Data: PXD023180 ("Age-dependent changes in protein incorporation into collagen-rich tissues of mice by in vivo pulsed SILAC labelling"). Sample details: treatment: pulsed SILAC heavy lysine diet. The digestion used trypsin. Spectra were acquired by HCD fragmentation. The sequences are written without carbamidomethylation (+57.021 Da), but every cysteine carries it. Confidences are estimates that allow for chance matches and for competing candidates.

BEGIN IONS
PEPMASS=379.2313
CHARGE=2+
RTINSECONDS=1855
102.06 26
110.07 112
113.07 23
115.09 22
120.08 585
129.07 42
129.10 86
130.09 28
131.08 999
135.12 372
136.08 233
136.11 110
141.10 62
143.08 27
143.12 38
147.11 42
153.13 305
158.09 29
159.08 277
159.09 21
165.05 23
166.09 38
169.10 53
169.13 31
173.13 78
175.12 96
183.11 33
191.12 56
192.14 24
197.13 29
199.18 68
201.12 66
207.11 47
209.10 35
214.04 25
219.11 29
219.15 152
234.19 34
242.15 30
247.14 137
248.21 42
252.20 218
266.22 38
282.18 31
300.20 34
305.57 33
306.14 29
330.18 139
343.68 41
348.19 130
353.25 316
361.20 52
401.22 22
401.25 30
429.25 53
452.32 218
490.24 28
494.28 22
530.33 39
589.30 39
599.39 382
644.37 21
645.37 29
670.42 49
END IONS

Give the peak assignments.
153.13 y1 +K[Label:13C(6)] | 252.20 y2 +V | 353.25 y3 +T | 452.32 y4 +V | 599.39 y5 +F | 300.20 y5++ | 670.42 y6 +A | 159.08 b2 +SA | 306.14 b3 +F | 135.12 y1-H2O | 136.11 y1-NH3 | 234.19 y2-H2O | 131.08 a2 | 173.13 int. VT-CO | 183.11 int. VT-H2O | 191.12 int. AF-CO | 201.12 int. VT | 219.11 int. AF | 219.15 int. FV-CO | 247.14 int. FV | 330.18 int. FVT-H2O | 348.19 int. FVT | 120.08 imm F

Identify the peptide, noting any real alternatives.
SAFVTVK[Label:13C(6)] [99%]

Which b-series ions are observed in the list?
b2 and b3.